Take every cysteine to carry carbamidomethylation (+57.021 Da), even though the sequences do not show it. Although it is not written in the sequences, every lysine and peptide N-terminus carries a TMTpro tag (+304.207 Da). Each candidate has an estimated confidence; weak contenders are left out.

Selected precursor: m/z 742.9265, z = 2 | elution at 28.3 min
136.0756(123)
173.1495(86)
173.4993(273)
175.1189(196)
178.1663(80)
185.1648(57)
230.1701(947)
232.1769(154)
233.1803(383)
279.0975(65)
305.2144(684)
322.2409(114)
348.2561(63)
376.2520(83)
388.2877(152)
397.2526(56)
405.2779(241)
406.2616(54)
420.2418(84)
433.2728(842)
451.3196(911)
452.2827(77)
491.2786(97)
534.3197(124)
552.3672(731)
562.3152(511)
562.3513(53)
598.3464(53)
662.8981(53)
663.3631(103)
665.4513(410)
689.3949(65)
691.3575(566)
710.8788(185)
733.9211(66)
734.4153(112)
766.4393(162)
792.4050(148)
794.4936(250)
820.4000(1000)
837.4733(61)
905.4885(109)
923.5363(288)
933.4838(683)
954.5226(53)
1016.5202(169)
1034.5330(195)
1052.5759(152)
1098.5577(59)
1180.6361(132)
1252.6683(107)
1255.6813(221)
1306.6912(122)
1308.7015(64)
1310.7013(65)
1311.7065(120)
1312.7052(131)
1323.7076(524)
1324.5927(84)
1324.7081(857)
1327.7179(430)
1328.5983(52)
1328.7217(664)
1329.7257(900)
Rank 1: QEEELTK, probability 50%; or QEEEITK, probability 50%
I/L variants: identical fragment masses.
Precursor neutral mass: 1483.838 Da
Explained peaks under the best match:
intact tag 305.2144
a(1) 405.2779
b(1) 433.2728
y(1) 451.3196
a(2) 534.3197
y(2) 552.3672
b(2) 562.3152
a(3) 663.3631
y(3) 665.4513
b(3) 691.3575
precursor-H2O 2+ 733.9211
precursor-NH3 2+ 734.4153
a(4) 792.4050
y(4) 794.4936
b(4) 820.4000
a(5) 905.4885
y(5) 923.5363
b(5) 933.4838
b(6)-H2O 1016.5202
b(6) 1034.5330
y(6) 1052.5759

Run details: Sample origin: Rattus norvegicus. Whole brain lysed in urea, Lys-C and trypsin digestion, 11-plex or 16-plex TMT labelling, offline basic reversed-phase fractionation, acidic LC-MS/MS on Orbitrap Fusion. Experimental condition: material: whole brain. For digestion, trypsin was used. These are HCD spectra acquired on Orbitrap Fusion.